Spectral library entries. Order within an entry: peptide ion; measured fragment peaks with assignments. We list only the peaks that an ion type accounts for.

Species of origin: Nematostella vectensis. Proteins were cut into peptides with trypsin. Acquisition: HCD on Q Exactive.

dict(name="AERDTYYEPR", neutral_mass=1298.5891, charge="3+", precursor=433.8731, peak_mz=[102.055,136.076,173.093,175.120,189.088,217.083,254.163,255.146,265.119,272.172,278.131,282.641,293.115,383.203,401.215,472.216,545.267,550.259,555.254,564.280,573.265,614.783,708.333,727.341,736.326], ab=[0.11,1.00,0.03,0.18,0.13,0.07,0.02,0.07,0.05,0.71,0.02,0.02,0.02,0.03,0.17,0.02,0.06,0.02,0.02,0.41,0.20,0.02,0.09,0.03,0.16], annotation=["E immonium","Y immonium","a2","y1","internal DT-CO","internal DT","y2-H2O","y2-NH3","internal TY","y2","b5-H2O++","y4++","internal YE","y3-H2O","y3","b4","a5","y8++","b5-H2O","y4","b5","y9++","a6","y5","b6"])
Confidence: 99%

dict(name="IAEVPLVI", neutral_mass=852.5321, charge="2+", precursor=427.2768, peak_mz=[70.066,72.082,86.097,102.056,132.102,157.133,185.130,211.145,231.171,310.214,314.171,385.244,413.240,510.293,595.382,623.380], ab=[0.22,0.89,1.00,0.03,0.56,0.04,0.13,0.24,0.11,0.16,0.23,0.05,0.17,0.13,0.03,0.04], annotation=["P immonium","V immonium","L/I immonium","E immonium","y1","a2","b2","internal PL","y2","internal VPL","b3","a4","b4","b5","a6","b6"])
Confidence: 99%

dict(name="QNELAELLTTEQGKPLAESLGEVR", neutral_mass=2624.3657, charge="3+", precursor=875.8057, peak_mz=[183.150,186.125,197.130,201.088,211.145,215.139,225.100,226.083,243.109,243.135,244.093,258.110,274.189,354.142,355.126,357.178,359.156,372.153,427.257,443.228,460.258,467.227,468.211,485.237,535.798,538.265,556.274,660.372,667.308,668.291,683.879,685.319,692.387,756.909,780.393,781.380,789.414,798.401,807.432,857.956,860.451,869.796,893.475,914.498,971.040,973.534,995.516,1026.563,1035.564,1053.567,1062.076,1062.575,1070.589,1071.586,1127.625,1183.634,1192.148,1198.684,1224.615,1249.175,1255.704,1352.684,1383.766,1512.803,1613.867,1714.896], ab=[0.03,0.11,0.03,0.05,0.02,0.03,0.11,0.22,0.21,0.06,0.04,0.02,0.18,0.11,0.53,0.04,0.03,0.27,0.03,0.02,0.07,0.09,0.37,0.07,0.09,0.05,0.04,0.11,0.06,0.17,0.04,0.03,0.05,0.04,0.06,0.09,0.09,0.03,0.11,0.31,0.11,0.39,0.06,0.31,0.28,0.04,0.03,0.05,0.33,0.04,0.03,0.05,0.90,1.00,0.16,0.03,0.12,0.04,0.03,0.04,0.14,0.03,0.07,0.04,0.05,0.05], annotation=["internal PL-CO","internal GK","internal LT-H2O","internal AE","internal PL","internal LT","b2-H2O","b2-NH3","b2","internal EL","internal NE","internal EQ","y2","b3-H2O","b3-NH3","internal NEL","internal TEQ","b3","internal LAEL","y4-NH3","y4","b4-H2O","b4-NH3","b4","y10++","b5-H2O","b5","y6","b6-H2O","b6-NH3","y13-NH3++","b6","y13++","y14++","b7-H2O","b7-NH3","y7","b7","y15++","y16++","y8","precursor-H2O+++","b8-H2O","y17++","y18++","y9","b9-NH3","y19-H2O++","y19++","y10-NH3","y20-H2O++","y20-NH3++","y10","y10 iso1","y21++","y22-NH3++","y22++","y11","b11-H2O","y23++","y12","b12-H2O","y13","y14","y15","y16"])
Confidence: 99%